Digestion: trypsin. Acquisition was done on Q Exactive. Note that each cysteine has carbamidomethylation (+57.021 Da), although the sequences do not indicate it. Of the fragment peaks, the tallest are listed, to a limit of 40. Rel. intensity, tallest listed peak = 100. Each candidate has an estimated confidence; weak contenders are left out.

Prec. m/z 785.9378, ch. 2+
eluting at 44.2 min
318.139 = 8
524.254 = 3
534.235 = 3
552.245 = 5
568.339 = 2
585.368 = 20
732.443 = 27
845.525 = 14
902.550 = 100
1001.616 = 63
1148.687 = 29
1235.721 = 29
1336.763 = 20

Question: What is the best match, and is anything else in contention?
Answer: AYTSFVGLFPLLSR
Assignment confidence: confident, 99%

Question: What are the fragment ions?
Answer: y5 585.368, y6 732.443, y7 845.525, y8 902.550, y9 1001.616, y10 1148.687, y11 1235.721, y12 1336.763, b5-H2O 552.245

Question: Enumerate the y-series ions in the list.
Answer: y5, y6, y7, y8, y9, y10, y11 and y12.